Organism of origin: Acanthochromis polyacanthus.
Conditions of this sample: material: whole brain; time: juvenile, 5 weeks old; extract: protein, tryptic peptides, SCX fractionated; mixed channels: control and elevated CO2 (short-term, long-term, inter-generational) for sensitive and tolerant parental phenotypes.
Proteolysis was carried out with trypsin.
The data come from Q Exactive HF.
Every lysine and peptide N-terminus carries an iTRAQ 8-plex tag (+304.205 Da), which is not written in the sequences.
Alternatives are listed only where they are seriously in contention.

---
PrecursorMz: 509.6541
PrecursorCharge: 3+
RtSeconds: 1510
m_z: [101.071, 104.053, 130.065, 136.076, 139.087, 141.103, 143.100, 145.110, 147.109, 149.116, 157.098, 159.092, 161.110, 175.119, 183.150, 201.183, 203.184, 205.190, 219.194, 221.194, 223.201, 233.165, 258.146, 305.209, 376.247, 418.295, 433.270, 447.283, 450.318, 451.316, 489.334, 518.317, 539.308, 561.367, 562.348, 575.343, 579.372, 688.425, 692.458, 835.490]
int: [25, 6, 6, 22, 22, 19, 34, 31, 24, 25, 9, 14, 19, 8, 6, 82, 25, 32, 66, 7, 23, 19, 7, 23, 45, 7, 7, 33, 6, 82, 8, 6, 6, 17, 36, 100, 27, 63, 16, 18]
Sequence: AAQLFIQK (99%)
Formula: C57[13C]14H119N17[15N]2O17
Calculated monoisotopic mass: 1525.9442 Da
Precursor mass error: -2.4 ppm
Matched intensity: 45%
Cleavages seen: 7 of 7
Explained peaks: imm(Q) = 101.071, tag ion = 305.209, b1 = 376.247, b2 = 447.283, y1 = 451.316, y2-NH3 = 562.348, b3 = 575.343, y2 = 579.372, b4 = 688.425, y3 = 692.458, b5 = 835.490